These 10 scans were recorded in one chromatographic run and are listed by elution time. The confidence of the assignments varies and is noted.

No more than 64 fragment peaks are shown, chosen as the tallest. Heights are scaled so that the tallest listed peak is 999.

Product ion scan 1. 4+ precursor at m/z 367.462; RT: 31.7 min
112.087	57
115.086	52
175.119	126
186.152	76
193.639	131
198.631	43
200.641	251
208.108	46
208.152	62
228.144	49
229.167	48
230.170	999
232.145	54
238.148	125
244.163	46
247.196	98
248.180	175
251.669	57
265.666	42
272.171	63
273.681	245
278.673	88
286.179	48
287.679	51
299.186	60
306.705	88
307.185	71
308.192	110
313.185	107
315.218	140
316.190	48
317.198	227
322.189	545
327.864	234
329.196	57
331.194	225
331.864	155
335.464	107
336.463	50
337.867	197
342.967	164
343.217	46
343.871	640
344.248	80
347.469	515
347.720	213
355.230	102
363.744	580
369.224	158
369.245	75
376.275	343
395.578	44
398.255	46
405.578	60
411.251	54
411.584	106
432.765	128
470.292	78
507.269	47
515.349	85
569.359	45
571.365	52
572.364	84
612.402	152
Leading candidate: (+229.16)-RTSS(+79.97)PPRK(+229.16), probability 90%; or (+229.16)-RTS(+79.97)SPPRK(+229.16), probability 10%
Modifications: a TMT 6/10/11-plex tag on the N-terminus, phosphorylation on S4 and a TMT 6/10/11-plex tag on K8
Bond coverage: 6 of 7
Interpreted peaks, taking the likeliest candidate: 112.087 -> Imm-R-NH3 | 193.639 -> b1++ | 230.170 -> tag ion | 244.163 -> b2++ | 278.673 -> b3-H2O++ | 287.679 -> b3++ | 306.705 -> y3-NH3++ | 315.218 -> y3++ | 322.189 -> b4-H3PO4++ | 342.967 -> prec-H3PO4++++ | 343.217 -> prec-H3PO4++++ 13C | 355.230 -> y4-NH3++ | 363.744 -> y4++ | 376.275 -> y1 | 398.255 -> y5-H3PO4++ | 470.292 -> b2-NH3 | 515.349 -> y2-NH3 | 612.402 -> y3-NH3

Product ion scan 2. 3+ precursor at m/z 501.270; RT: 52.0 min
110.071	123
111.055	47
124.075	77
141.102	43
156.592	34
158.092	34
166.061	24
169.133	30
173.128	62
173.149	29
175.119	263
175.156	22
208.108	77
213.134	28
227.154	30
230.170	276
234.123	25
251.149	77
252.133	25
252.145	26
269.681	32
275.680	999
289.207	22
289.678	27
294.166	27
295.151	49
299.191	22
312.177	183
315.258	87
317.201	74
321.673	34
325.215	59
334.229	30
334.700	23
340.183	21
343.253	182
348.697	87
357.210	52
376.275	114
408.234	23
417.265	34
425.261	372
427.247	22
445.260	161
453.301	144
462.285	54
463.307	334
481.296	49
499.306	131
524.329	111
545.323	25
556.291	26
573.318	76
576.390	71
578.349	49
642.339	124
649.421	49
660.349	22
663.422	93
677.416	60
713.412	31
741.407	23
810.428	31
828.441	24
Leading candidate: (+229.16)-SQQS(+79.97)VSLSK(+229.16), probability 95%
Modifications: a TMT 6/10/11-plex tag on the N-terminus, phosphorylation on S4 and a TMT 6/10/11-plex tag on K9
Bond coverage: 7 of 8
Interpreted peaks: 230.170 -> tag ion | 289.207 -> a1 | 317.201 -> b1 | 376.275 -> y1 | 417.265 -> a2 | 427.247 -> b2-H2O | 445.260 -> b2 | 463.307 -> y2 | 545.323 -> a3 | 556.291 -> b3-NH3 | 573.318 -> b3 | 576.390 -> y3 | 642.339 -> b4-H3PO4 | 663.422 -> y4 | 741.407 -> b5-H3PO4 | 828.441 -> b6-H3PO4

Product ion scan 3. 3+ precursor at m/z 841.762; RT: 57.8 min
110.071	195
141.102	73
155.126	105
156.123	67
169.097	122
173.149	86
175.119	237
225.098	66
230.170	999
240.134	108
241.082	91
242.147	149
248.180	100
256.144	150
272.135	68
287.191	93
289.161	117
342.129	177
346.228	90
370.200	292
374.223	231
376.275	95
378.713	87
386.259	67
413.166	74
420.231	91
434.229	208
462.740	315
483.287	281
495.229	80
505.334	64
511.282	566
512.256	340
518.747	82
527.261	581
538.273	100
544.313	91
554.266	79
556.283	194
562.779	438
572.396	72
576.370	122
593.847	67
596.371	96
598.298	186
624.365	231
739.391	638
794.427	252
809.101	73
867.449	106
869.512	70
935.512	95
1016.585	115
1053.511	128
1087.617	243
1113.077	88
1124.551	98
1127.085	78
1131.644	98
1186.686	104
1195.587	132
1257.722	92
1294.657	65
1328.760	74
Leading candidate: (+229.16)-GSHLDQGEAAVAFK(+229.16)PTS(+79.97)NR, probability 75%; or (+229.16)-GSHLDQGEAAVAFK(+229.16)PT(+79.97)SNR, probability 25%
Interpreted peaks, taking the likeliest candidate: 110.071 -> Imm-H | 175.119 -> y1 | 225.098 -> int(SH) | 230.170 -> tag ion | 242.147 -> int(AAV) | 256.144 -> b3++ | 272.135 -> y2-NH3 | 287.191 -> b1 | 289.161 -> y2 | 346.228 -> a2 | 370.200 -> b5++ | 374.223 -> b2 | 434.229 -> b6++ | 462.740 -> b7++ | 483.287 -> a3 | 505.334 -> int(FK(+229.16)) | 511.282 -> b3 | 518.747 -> b8-NH3++ | 527.261 -> b8++ | 554.266 -> b9-NH3++ | 556.283 -> y5-H3PO4 | 562.779 -> b9++ | 576.370 -> int(AFK(+229.16)) | 596.371 -> a4 | 598.298 -> b10++ | 624.365 -> b4 | 739.391 -> b5 | 809.101 -> prec-H3PO4+++ | 867.449 -> b6 | 935.512 -> b14++ | 1053.511 -> b8 | 1124.551 -> b9 | 1131.644 -> y8-H3PO4 | 1195.587 -> b10 | 1294.657 -> b11

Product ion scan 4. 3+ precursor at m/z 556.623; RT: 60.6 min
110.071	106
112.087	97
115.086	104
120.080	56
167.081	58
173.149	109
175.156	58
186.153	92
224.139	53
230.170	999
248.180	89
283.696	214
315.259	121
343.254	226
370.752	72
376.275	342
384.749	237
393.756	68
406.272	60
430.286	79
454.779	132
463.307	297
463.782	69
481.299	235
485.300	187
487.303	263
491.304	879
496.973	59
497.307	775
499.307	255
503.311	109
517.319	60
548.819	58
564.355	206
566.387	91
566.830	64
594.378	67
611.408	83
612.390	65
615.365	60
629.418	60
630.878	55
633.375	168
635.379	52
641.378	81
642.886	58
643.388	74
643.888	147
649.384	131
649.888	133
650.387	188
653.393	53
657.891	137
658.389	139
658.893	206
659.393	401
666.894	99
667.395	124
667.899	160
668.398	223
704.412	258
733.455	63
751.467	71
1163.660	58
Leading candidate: (+229.16)-LSS(+79.97)LRAS(+79.97)TSK(+229.16), probability 85%; or (+229.16)-LSS(+79.97)LRAST(+79.97)SK(+229.16), probability 15%
Modifications: a TMT 6/10/11-plex tag on the N-terminus, phosphorylation on S3, phosphorylation on S7 and a TMT 6/10/11-plex tag on K10
Bond coverage: 5 of 9
Interpreted peaks, taking the likeliest candidate: 112.087 -> Imm-R-NH3 | 230.170 -> tag ion | 315.259 -> a1 | 343.254 -> b1 | 376.275 -> y1 | 384.749 -> b5-H3PO4++ | 430.286 -> b2 | 463.307 -> y2 | 487.303 -> y7-H3PO4++ | 499.307 -> b3-H3PO4 | 564.355 -> y3 | 612.390 -> b4-H3PO4 | 633.375 -> y4-H3PO4 | 704.412 -> y5-H3PO4

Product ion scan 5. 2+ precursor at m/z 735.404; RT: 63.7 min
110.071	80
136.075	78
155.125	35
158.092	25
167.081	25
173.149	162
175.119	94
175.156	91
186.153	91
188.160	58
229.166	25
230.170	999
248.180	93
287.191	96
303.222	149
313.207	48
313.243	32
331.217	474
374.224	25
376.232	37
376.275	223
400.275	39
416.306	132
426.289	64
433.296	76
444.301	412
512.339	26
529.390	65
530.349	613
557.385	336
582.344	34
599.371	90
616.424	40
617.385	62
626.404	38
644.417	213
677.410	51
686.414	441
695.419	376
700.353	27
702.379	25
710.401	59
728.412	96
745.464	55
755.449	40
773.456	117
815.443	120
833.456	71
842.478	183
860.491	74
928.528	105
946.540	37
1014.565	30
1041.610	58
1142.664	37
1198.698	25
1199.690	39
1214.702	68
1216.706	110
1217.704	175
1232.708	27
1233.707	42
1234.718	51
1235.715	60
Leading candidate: (+229.16)-TLLSES(+79.97)PGK(+229.16), probability 99%
Modifications: a TMT 6/10/11-plex tag on the N-terminus, phosphorylation on S6 and a TMT 6/10/11-plex tag on K9
Bond coverage: 8 of 8
Interpreted peaks: 230.170 -> tag ion | 303.222 -> a1 | 331.217 -> b1 | 376.275 -> y1 | 416.306 -> a2 | 426.289 -> b2-H2O | 433.296 -> y2 | 444.301 -> b2 | 512.339 -> y3-H2O | 529.390 -> a3 | 530.349 -> y3 | 557.385 -> b3 | 599.371 -> y4-H3PO4 | 616.424 -> a4 | 626.404 -> b4-H2O | 644.417 -> b4 | 686.414 -> prec-H3PO4++ | 728.412 -> y5-H3PO4 | 745.464 -> a5 | 755.449 -> b5-H2O | 773.456 -> b5 | 815.443 -> y6-H3PO4 | 842.478 -> b6-H3PO4 | 928.528 -> y7-H3PO4 | 1041.610 -> y8-H3PO4

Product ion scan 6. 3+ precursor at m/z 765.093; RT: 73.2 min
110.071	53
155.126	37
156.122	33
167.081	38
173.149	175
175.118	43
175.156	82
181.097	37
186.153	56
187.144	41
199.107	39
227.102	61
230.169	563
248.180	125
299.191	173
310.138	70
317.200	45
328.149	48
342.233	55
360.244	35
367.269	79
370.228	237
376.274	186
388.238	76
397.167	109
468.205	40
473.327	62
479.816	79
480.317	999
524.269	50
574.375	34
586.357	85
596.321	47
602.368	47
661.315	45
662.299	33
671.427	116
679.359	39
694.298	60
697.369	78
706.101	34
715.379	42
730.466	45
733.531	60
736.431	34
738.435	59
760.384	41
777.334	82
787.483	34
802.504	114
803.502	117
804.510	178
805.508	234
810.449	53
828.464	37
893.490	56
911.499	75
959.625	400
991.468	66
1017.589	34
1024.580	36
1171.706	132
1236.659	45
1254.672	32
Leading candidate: (+229.16)-S(+79.97)APETLTLPDPEK(+229.16)K(+229.16), probability 98%
Modifications: a TMT 6/10/11-plex tag on the N-terminus, phosphorylation on S1, a TMT 6/10/11-plex tag on K13 and a TMT 6/10/11-plex tag on K14
Bond coverage: 7 of 13
Interpreted peaks: 199.107 -> int(PE-CO) | 227.102 -> int(PE) | 230.169 -> tag ion | 310.138 -> int(PDP) | 328.149 -> int(PET) | 367.269 -> y2++ | 370.228 -> b2-H3PO4 | 376.274 -> y1 | 397.167 -> b1 | 468.205 -> b2 | 480.317 -> y4++ | 586.357 -> y6++ | 596.321 -> b4-H3PO4 | 694.298 -> b4 | 697.369 -> b5-H3PO4 | 733.531 -> y2 | 777.334 -> b5-H2O | 810.449 -> b6-H3PO4 | 911.499 -> b7-H3PO4 | 959.625 -> y4 | 991.468 -> b7-H2O | 1024.580 -> b8-H3PO4 | 1171.706 -> y6 | 1236.659 -> b10-H3PO4

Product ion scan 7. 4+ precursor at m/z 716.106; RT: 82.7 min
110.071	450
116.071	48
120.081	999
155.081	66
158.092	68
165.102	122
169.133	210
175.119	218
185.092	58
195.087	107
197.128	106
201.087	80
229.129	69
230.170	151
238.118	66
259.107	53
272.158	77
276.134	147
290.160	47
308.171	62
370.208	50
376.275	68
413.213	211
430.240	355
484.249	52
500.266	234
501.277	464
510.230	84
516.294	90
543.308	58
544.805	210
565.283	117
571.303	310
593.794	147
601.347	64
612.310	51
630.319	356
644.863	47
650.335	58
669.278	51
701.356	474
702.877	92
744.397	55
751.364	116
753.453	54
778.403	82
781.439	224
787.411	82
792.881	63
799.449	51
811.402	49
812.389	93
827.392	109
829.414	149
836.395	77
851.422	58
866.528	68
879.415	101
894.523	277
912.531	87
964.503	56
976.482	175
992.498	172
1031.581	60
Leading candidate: (+229.16)-SNS(+79.97)APLIHGLSDTSPVFQAEAPSAR, probability 70%; or (+229.16)-S(+79.97)NSAPLIHGLSDTSPVFQAEAPSAR, probability 30%
Interpreted peaks, taking the likeliest candidate: 110.071 -> Imm-H | 120.081 -> Imm-F | 158.092 -> y1-NH3 | 169.133 -> int(PV-CO) | 175.119 -> y1 | 185.092 -> int(SP) | 195.087 -> int(HG) | 197.128 -> int(PV) | 201.087 -> int(AE) | 229.129 -> y2-NH3 | 230.170 -> tag ion | 276.134 -> int(FQ) | 308.171 -> int(IHG) | 413.213 -> y4-NH3 | 430.240 -> y4 | 484.249 -> y5-NH3 | 500.266 -> b3-H3PO4 | 501.277 -> y5 | 516.294 -> b8-H3PO4++ | 544.805 -> b9-H3PO4++ | 565.283 -> b8++ | 571.303 -> b4-H3PO4 | 593.794 -> b9++ | 601.347 -> b10-H3PO4++ | 612.310 -> y6-H2O | 630.319 -> y6 | 644.863 -> b11-H3PO4++ | 650.335 -> b10++ | 669.278 -> b4 | 701.356 -> y7 | 751.364 -> b12++ | 781.439 -> b6-H3PO4 | 792.881 -> b13-H2O++ | 811.402 -> y8-H2O | 812.389 -> y8-NH3 | 829.414 -> y8 | 836.395 -> b14-H2O++ | 851.422 -> a6 | 879.415 -> b6 | 894.523 -> b7-H3PO4 | 964.503 -> a7 | 976.482 -> y9 | 992.498 -> b7 | 1031.581 -> b8-H3PO4

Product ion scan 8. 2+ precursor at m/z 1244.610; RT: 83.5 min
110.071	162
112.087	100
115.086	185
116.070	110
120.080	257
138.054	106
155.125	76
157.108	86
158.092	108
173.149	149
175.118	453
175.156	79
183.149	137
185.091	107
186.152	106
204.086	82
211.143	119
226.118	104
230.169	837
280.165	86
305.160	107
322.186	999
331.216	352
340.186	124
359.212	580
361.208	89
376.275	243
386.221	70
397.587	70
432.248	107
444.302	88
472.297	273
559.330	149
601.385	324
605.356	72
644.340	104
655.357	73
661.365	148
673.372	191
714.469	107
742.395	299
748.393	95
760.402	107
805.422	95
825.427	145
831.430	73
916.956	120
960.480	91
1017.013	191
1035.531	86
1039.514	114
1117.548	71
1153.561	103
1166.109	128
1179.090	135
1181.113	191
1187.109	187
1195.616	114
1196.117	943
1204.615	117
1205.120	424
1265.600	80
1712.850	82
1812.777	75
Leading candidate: (+229.16)-ELSNS(+79.97)PLRENSFGSPLEFR, probability 95%
Modifications: a TMT 6/10/11-plex tag on the N-terminus and phosphorylation on S5
Bond coverage: 11 of 18
Interpreted peaks: 112.087 -> Imm-R-NH3 | 120.080 -> Imm-F | 157.108 -> y1-H2O | 158.092 -> y1-NH3 | 175.118 -> y1 | 183.149 -> int(PL-CO) | 185.091 -> int(SP) | 211.143 -> int(PL) | 230.169 -> tag ion | 305.160 -> y2-NH3 | 322.186 -> y2 | 331.216 -> a1 | 340.186 -> int(PLE) | 359.212 -> b1 | 444.302 -> a2 | 472.297 -> b2 | 559.330 -> b3 | 644.340 -> y5-NH3 | 655.357 -> b4-H2O | 661.365 -> y5 | 673.372 -> b4 | 742.395 -> b5-H3PO4 | 748.393 -> y6 | 805.422 -> y7 | 1039.514 -> y9 | 1153.561 -> y10 | 1195.616 -> prec-H3PO4++

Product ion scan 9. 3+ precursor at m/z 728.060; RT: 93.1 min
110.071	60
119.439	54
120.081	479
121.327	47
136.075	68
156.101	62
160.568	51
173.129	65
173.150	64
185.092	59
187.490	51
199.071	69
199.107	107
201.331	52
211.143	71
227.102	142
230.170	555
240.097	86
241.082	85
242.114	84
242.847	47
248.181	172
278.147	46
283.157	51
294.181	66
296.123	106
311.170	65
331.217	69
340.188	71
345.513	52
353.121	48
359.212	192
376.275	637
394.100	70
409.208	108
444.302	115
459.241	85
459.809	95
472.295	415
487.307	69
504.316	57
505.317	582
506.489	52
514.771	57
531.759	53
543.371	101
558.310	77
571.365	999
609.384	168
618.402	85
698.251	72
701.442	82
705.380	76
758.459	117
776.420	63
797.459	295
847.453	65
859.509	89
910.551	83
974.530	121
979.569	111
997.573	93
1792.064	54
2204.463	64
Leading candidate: (+229.16)-ELVPELSLDTGT(+79.97)LEK(+229.16), probability 85%; or (+229.16)-ELVPELSLDT(+79.97)GTLEK(+229.16), probability 10%
Modifications: a TMT 6/10/11-plex tag on the N-terminus, phosphorylation on T12 and a TMT 6/10/11-plex tag on K15
Bond coverage: 9 of 14
Interpreted peaks, taking the likeliest candidate: 199.107 -> int(PE-CO) | 227.102 -> int(PE) | 230.170 -> tag ion | 331.217 -> a1 | 340.188 -> int(PEL) | 359.212 -> b1 | 376.275 -> y1 | 444.302 -> a2 | 472.295 -> b2 | 487.307 -> y2-H2O | 505.317 -> y2 | 543.371 -> a3 | 571.365 -> b3 | 618.402 -> y3 | 701.442 -> y4-H3PO4 | 758.459 -> y5-H3PO4 | 797.459 -> b5 | 859.509 -> y6-H3PO4 | 910.551 -> b6 | 974.530 -> y7-H3PO4 | 979.569 -> b7-H2O | 997.573 -> b7

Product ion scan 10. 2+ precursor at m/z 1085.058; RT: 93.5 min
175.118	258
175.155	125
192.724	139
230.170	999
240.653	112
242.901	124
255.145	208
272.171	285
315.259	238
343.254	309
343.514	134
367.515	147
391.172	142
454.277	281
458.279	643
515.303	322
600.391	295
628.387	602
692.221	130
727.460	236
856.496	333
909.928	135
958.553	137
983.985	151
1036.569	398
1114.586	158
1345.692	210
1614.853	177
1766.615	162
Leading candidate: (+229.16)-LDGLVETPTGYIES(+79.97)LPR, probability 90%
Modifications: a TMT 6/10/11-plex tag on the N-terminus and phosphorylation on S14
Bond coverage: 8 of 16
Interpreted peaks: 175.118 -> y1 | 230.170 -> tag ion | 255.145 -> y2-NH3 | 272.171 -> y2 | 315.259 -> a1 | 343.254 -> b1 | 454.277 -> y4-H3PO4 | 458.279 -> b2 | 515.303 -> b3 | 600.391 -> a4 | 628.387 -> b4 | 727.460 -> b5 | 856.496 -> b6 | 1114.586 -> y10-H3PO4

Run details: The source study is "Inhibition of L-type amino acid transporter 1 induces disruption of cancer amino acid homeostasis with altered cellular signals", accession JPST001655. In terms of species, the sample is from Homo sapiens. The sample: material: biliary tract cancer cells; strain: KKU-100; time: 15 min; extract: Fe(III)-IMAC phosphopeptide enrichment. Proteins were subjected to digestion with trypsin. Analysis was carried out on Q Exactive.